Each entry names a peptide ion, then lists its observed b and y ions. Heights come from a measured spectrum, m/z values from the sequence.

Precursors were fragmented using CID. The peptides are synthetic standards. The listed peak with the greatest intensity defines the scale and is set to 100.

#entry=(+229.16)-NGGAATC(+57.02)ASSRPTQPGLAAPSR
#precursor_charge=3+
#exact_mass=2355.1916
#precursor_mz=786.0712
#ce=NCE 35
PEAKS
344.213  14 <b1> | 359.204  14 <y3> | 401.235  7 <b2> | 430.241  14 <y4> | 458.256  14 <b3> |
501.278  21 <y5> | 529.293  29 <b4> | 600.330  36 <b5> | 614.362  7 <y6> | 631.809  64 <b11(2+)> |
669.368  14 <y13(2+)> | 671.383  14 <y7> | 701.378  21 <b6> | 712.884  7 <y14(2+)> | 748.402  14 <y15(2+)> |
768.436  86 <y8> | 794.889  29 <b14(2+)> | 828.418  14 <y16(2+)> | 861.409  14 <b7> | 871.926  36 <b16(2+)> |
878.942  29 <y17(2+)> | 896.495  7 <y9> | 914.460  43 <y18(2+)> | 928.468  50 <b17(2+)> | 932.446  14 <b8> |
949.979  29 <y19(2+)> | 963.986  100 <b18(2+)> | 978.489  29 <y20(2+)> | 997.543  7 <y10> | 999.505  100 <b19(2+)> |
1007.000  79 <y21(2+)> | 1019.478  7 <b9> | 1091.547  36 <b21(2+)> | 1094.595  100 <y11> | 1106.510  14 <b10>

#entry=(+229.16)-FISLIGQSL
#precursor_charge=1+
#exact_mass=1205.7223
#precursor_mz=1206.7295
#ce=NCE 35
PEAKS
377.239  8 <b1> | 490.323  17 <b2> | 577.355  35 <b3> | 690.439  63 <b4> | 803.523  100 <b5> |
830.498  1 <y8> | 860.544  30 <b6> | 988.603  69 <b7> | 1075.635  55 <b8>

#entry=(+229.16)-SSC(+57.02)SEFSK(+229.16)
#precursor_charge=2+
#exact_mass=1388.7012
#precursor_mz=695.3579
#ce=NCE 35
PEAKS
317.202  24 <b1> | 376.276  63 <y1> | 404.234  13 <b2> | 413.729  7 <y5(2+)> | 463.308  46 <y2> |
537.260  5 <y7(2+)> | 564.265  34 <b3> | 610.376  100 <y3> | 651.297  40 <b4> | 739.419  22 <y4> |
780.340  74 <b5> | 826.451  47 <y5> | 927.408  37 <b6> | 986.481  34 <y6> | 1014.440  35 <b7> |
1073.513  37 <y7>